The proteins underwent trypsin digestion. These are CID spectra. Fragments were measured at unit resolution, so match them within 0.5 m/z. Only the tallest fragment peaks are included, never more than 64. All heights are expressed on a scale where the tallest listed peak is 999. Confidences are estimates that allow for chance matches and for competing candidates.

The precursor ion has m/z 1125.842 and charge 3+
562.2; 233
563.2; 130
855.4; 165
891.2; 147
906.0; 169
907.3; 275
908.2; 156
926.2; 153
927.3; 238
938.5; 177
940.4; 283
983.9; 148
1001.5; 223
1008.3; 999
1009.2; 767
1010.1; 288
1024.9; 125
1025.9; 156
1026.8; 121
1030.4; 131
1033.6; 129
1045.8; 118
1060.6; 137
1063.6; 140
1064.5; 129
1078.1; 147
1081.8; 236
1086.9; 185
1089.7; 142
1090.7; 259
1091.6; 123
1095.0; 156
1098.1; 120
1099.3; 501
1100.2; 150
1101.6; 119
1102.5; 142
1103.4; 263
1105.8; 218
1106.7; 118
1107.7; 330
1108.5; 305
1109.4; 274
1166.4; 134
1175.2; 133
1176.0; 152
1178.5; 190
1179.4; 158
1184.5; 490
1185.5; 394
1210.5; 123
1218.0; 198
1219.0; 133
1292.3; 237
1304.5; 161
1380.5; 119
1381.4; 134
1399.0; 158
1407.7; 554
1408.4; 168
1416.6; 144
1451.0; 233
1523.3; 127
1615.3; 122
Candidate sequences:
1. IHYMAPN[Deamidated]IYC[Carbamidomethyl]C[Carbamidomethyl]GAGTAADTEAVTDMVSSQLK (confidence 0.40)
2. IHYMAPNIYC[Carbamidomethyl]C[Carbamidomethyl]GAGTAADTEAVTDMVSSQLK isolated at M+1 (confidence 0.15)
Measured neutral mass: 3374.504 Da
Peak labels for the leading candidate: 562.2 = y5, 891.2 = b16²⁺, 907.3 = y8, 908.2 = y8+i, 927.3 = b17²⁺, 1008.3 = y9, 1009.2 = y9+i, 1025.9 = b19-H2O²⁺, 1099.3 = b20²⁺, 1107.7 = y10, 1178.5 = y11, 1179.4 = y11+i, 1184.5 = b22²⁺, 1218.0 = y23²⁺, 1292.3 = b24²⁺, 1380.5 = y26²⁺, 1407.7 = b26²⁺, 1408.4 = y13, 1451.0 = b27²⁺, 1615.3 = b30²⁺